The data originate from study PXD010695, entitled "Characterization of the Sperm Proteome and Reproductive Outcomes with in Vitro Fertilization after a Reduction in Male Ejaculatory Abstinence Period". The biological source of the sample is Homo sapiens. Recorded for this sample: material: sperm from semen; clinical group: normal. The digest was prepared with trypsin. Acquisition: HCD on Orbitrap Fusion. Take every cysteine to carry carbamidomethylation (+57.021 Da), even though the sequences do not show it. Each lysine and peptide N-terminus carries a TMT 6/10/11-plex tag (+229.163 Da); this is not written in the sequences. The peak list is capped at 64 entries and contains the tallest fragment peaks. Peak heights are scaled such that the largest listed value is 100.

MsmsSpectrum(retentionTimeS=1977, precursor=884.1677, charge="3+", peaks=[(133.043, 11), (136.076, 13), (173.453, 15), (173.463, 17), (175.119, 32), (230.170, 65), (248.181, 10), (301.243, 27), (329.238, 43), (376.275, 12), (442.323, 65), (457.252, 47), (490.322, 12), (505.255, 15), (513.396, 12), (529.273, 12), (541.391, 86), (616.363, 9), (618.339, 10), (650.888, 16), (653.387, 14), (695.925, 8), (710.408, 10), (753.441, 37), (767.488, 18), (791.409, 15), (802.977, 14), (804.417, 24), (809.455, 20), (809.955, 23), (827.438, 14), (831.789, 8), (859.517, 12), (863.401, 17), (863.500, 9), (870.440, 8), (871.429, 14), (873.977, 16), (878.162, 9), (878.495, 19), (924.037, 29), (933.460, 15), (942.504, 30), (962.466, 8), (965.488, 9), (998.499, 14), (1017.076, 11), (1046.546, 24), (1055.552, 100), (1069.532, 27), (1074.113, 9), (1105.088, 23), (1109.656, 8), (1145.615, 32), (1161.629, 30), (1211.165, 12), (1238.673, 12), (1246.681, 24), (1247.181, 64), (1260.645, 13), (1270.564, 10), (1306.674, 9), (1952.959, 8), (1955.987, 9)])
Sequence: VLVPEHEKDVLEWIACVR
Est. probability: 0.99
Alternative assignments: none
Modified residues: only the fixed ones
Elemental formula: C115[13C]8H198N28[15N]2O32S
Theoretical neutral mass: 2649.4718 Da
Error: +3.6 ppm
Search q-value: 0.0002
Source protein: Prolyl endopeptidase (PREP, P48147)
Organism: Homo sapiens
Neutral mass: 2649.481 Da
Order not shown by the fragments: P4-E5, A15-V17
Fragment annotation:
175.119 y1 +R
505.255 y4 +ACV
618.339 y5 +I
804.417 y6 +W
933.460 y7 +E
1046.546 y8 +L
1145.615 y9 +V
1260.645 y10 +D
809.455 y11 2+ +K
873.977 y12 2+ +E
942.504 y13 2+ +H
1055.552 y15 2+ +PE
1105.088 y16 2+ +V
1161.629 y17 2+ +L
329.238 b1 +V
442.323 b2 +L
541.391 b3 +V
767.488 b5 +PE
695.925 b8 2+ +HEK
753.441 b9 2+ +D
802.977 b10 2+ +V
859.517 b11 2+ +L
924.037 b12 2+ +E
1017.076 b13 2+ +W
301.243 a1
513.396 a3
878.162 parent-H2O 3+
878.495 parent-NH3 3+
965.488 internal-PEHEKD
133.043 C(cam) immonium
230.170 intact tag
809.955 y11 2+ M+1